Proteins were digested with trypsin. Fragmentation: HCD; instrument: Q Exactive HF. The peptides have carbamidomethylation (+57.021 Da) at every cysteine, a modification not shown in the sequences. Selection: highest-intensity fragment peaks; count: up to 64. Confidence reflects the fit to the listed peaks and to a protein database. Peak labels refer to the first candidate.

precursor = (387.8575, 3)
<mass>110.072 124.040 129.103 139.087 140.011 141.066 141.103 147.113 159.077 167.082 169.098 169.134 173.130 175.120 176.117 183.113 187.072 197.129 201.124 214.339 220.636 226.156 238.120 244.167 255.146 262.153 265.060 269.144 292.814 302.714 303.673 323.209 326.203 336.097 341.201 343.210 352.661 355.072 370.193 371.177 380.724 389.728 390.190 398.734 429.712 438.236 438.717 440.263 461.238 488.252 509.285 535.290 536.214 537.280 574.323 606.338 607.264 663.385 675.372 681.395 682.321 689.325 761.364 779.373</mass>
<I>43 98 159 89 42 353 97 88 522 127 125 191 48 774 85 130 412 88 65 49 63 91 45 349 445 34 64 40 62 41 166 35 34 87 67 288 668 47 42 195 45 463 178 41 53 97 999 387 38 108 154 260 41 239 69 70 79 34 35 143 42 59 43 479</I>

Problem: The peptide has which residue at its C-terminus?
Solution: Residue: lysine (K).

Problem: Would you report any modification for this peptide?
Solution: The answer is yes: phosphorylation on T8.

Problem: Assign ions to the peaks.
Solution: 129.10 y1-H2O; 147.11 y1; 159.08 a2; 187.07 b2; 226.16 y2-H2O; 244.17 y2; 292.81 y7(3+); 323.21 int(PPK); 341.20 y6-H3PO4(2+); 389.73 y7-H3PO4(2+); 390.19 y6(2+); 429.71 y7-H2O(2+); 438.72 y7(2+); 488.25 y8(2+); 536.21 y4-H2O; 681.40 y6-H3PO4; 682.32 y5; 761.36 y6-H2O; 779.37 y6

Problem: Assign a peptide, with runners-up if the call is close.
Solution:
* GEVPPKET[Phospho]PK | 99%